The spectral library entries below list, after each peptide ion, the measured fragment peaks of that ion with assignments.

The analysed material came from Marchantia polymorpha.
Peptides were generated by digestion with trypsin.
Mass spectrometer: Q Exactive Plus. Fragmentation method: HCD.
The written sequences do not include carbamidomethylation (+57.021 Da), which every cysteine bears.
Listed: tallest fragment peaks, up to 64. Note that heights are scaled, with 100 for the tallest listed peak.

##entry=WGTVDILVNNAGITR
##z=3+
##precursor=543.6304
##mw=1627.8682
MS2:
- 120.081;19
- 129.102;11
- 130.065;12
- 132.081;7
- 136.075;6
- 143.117;6
- 147.112;6
- 158.092;7 (y1-NH3+)
- 159.091;33 (imm. W)
- 169.097;7
- 169.133;13
- 170.059;8
- 173.128;5 (TV-CO internal)
- 175.118;25 (y1+)
- 185.164;11 (LV-CO internal)
- 197.128;7 (IT-H2O internal)
- 201.123;16 (TV internal)
- 212.066;8
- 213.159;8 (LV internal)
- 214.118;9 (VN internal)
- 215.138;5 (IT internal)
- 229.092;14 (NN internal)
- 229.117;8 (DI internal)
- 243.133;6
- 244.107;6 (b2+)
- 259.138;11 (y2-NH3+)
- 276.166;15 (y2+)
- 300.129;6 (NNA internal)
- 300.169;6
- 327.142;7 (b3-H2O+)
- 333.190;7
- 342.201;12 (DIL internal)
- 345.154;8 (b3+)
- 389.255;9
- 405.707;6
- 446.271;99 (y4+)
- 468.244;5
- 486.254;8
- 514.228;5
- 517.308;43 (y5+)
- 541.239;16 (b5-H2O+)
- 555.251;9
- 559.248;20 (b5+)
- 581.336;6
- 599.334;5
- 614.324;10 (y6-NH3+)
- 626.329;5
- 627.310;11
- 631.350;45 (y6+)
- 644.339;8 (a6+)
- 654.322;22 (b6-H2O+)
- 655.312;11
- 672.327;20 (b6+)
- 711.336;8
- 728.366;41 (y7-NH3+)
- 745.393;100 (y7+)
- 756.367;9
- 767.408;13 (b7-H2O+)
- 768.398;6
- 785.416;16 (b7+)
- 810.406;6
- 827.435;24 (y8-NH3+)
- 844.459;34 (y8+)
- 940.515;5 (y9-NH3+)
END
Certainty: 99%

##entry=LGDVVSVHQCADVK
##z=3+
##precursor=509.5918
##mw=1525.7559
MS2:
- 102.055;5
- 104.053;3
- 110.071;6 (imm. H)
- 120.081;13
- 129.066;3
- 129.102;39 (y1-H2O+)
- 130.086;14 (y1-NH3+)
- 136.075;9
- 141.102;10
- 143.118;11 (a2+)
- 147.112;38 (y1+)
- 169.097;8
- 171.112;13 (b2+)
- 171.149;3
- 175.118;9
- 186.086;3
- 187.107;10
- 215.102;6
- 215.139;3
- 216.134;14
- 231.113;3
- 234.144;59
- 246.180;27 (y2+)
- 249.122;9
- 259.107;4
- 272.123;14 (GDV internal)
- 277.117;7
- 286.139;14 (b3+)
- 346.141;7
- 357.212;4
- 361.200;5
- 364.149;4
- 371.193;3 (GDVV internal)
- 381.213;16
- 429.199;8 (y7++)
- 440.212;3
- 474.232;6
- 492.244;100
- 500.294;7
- 501.227;5
- 522.249;11 (y9++)
- 571.786;11 (y10++)
- 592.267;6
- 612.220;5
- 621.316;6 (y11++)
- 661.310;3
- 678.825;3 (y12++)
- 689.366;3
- 707.342;16 (y13++)
- 711.291;4
- 720.331;6 (y6+)
- 750.320;5
- 775.351;8
- 798.316;6
- 851.368;14
- 857.390;13 (y7+)
- 897.382;8
- 922.404;11
- 956.456;4 (y8+)
- 996.451;3
- 1043.492;14 (y9+)
- 1111.489;2
- 1142.561;3 (y10+)
- 1168.509;5
END
Certainty: 99%

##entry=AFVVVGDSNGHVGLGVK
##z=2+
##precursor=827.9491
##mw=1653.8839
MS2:
- 100.087;6
- 102.055;6
- 110.071;8 (imm. H)
- 120.081;15 (imm. F)
- 126.620;7
- 129.102;20 (y1-H2O+)
- 130.086;7 (y1-NH3+)
- 136.075;51
- 147.112;15 (y1+)
- 152.070;15
- 155.081;11
- 171.149;11 (VV-CO internal)
- 173.092;21
- 175.118;37
- 178.049;9
- 183.076;12
- 191.117;15 (a2+)
- 199.143;12 (VV internal)
- 201.085;20
- 215.138;5
- 219.112;79 (b2+)
- 228.133;7 (GLG internal)
- 262.150;13
- 270.107;28
- 273.159;9
- 303.200;10 (y3+)
- 318.143;6
- 318.180;92 (b3+)
- 341.180;8
- 369.175;6
- 389.254;15 (a4+)
- 399.207;11
- 417.249;51 (b4+)
- 473.305;15 (y5+)
- 516.317;5 (b5+)
- 570.289;13 (y12++)
- 572.373;8 (y6+)
- 595.794;6
- 596.796;7
- 619.829;22 (y13++)
- 620.321;6
- 667.276;6
- 669.364;28 (y14++)
- 675.354;8
- 718.895;10 (y15++)
- 766.457;8 (y8+)
- 823.412;5
- 865.412;5
- 880.493;6 (y9+)
- 936.451;6
- 967.527;15 (y10+)
- 1064.522;6
- 1067.060;5
- 1082.535;14
- 1083.518;7 (b11+)
- 1122.552;8 (y12-NH3+)
- 1139.576;100 (y12+)
- 1168.521;5
- 1190.565;5
- 1191.575;6
- 1192.580;7
- 1238.644;49 (y13+)
- 1239.631;13
- 1337.717;23 (y14+)
END
Certainty: 99%